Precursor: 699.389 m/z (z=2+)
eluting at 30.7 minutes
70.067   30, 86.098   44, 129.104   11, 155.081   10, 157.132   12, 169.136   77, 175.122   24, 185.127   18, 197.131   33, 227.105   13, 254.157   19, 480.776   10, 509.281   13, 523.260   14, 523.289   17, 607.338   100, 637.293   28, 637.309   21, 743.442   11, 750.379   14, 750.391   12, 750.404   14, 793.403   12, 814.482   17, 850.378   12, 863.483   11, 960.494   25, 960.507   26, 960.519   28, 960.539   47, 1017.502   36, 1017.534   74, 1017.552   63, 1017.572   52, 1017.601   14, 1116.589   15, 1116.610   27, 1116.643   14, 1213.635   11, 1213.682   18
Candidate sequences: {"LAPVGPLLNGYQR": "fairly high, 90%"}
PTMs: none | Elemental formula: C64H104N18O17 | Share of listed intensity explained: 54% | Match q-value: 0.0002 | Observed mass: 1396.763 Da
Peak annotations: 175.122 -> y1+ | 523.260 -> y4+ | 637.309 -> y5+ | 750.391 -> y6+ | 863.483 -> y7+ | 960.519 -> y8+ | 480.776 -> y8++ | 1017.552 -> y9+ | 509.281 -> y9++ | 1116.610 -> y10+ | 1213.682 -> y11+ | 607.338 -> y11++ | 185.127 -> b2+ | 157.132 -> a2+ | 155.081 -> int. GP | 169.136 -> int. PV-CO | 197.131 -> int. PV | 70.067 -> immonium P | 86.098 -> immonium L/I

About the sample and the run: The sample was prepared from Streptomyces globisporus. Experimental condition: material: mycelium; setting: rhizosphere isolate of wild medicinal plants; medium: ISP-4 broth; time: 3 days growth; extract: intracellular proteins, tryptic digest. The protease here was trypsin. Instrument: TripleTOF 5600.